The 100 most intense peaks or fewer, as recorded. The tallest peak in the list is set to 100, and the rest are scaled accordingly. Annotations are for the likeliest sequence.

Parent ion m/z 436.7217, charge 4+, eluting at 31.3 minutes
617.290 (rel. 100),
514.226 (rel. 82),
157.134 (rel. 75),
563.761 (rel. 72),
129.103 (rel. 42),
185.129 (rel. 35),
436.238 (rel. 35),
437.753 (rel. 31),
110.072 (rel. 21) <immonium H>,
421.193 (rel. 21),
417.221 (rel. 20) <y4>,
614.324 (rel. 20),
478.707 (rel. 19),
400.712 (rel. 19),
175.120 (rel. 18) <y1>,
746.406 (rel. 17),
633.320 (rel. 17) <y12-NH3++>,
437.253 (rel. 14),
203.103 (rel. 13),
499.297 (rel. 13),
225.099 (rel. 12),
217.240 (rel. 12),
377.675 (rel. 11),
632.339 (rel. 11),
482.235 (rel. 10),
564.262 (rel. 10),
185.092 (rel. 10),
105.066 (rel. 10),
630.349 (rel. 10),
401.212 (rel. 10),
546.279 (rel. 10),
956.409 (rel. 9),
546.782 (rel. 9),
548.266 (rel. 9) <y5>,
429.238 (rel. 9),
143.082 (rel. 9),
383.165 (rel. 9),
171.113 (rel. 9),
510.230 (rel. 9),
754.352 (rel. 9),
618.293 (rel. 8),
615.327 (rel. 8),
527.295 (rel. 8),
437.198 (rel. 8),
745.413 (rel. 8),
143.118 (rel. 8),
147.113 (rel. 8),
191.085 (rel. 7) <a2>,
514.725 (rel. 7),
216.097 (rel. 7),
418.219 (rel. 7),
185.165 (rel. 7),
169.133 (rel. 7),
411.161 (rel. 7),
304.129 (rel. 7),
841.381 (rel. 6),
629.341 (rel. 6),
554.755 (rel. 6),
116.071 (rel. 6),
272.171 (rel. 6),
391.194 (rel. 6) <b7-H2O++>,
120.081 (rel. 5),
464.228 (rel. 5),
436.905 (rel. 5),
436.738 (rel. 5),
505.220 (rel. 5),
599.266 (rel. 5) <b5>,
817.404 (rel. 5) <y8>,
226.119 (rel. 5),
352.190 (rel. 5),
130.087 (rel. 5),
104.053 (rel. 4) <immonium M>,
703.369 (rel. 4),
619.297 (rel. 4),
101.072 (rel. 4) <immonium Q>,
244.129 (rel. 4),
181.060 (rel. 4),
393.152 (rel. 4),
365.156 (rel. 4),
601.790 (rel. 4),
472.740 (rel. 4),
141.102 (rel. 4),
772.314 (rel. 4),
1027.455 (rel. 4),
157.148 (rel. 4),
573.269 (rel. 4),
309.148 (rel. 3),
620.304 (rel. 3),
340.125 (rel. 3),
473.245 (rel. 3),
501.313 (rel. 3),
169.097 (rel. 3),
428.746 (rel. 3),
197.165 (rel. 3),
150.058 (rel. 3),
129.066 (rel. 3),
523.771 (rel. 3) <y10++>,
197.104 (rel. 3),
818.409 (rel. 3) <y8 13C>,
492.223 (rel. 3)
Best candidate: SMKDHVTKPTAMGQGR
Confidence: 0.90
Not ruled out: none found
Chemical formula: C71H122N24O23S2; Calculated mass: 1742.8556 Da; Intensity explained: 10%; Bond coverage: 6 of 15; Order not shown by the fragments: S1-H5, T7-K8, P9-A11, G13-G15
Probable co-eluting peptide: ALVADSHPESER, 3+, precursor 437.55. Ions: b2 (185.129), y5 (617.290), y6 (754.352), y7 (841.381), y8 (956.409), y9 (1027.455)

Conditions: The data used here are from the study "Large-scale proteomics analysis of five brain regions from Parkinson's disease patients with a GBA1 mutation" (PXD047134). Sample origin: Homo sapiens. Recorded for this sample: material: brain tissue; clinical group: idiopathic Parkinson's disease. The protease used was trypsin. For these measurements the instrument was Q Exactive HF and fragmentation was done by HCD.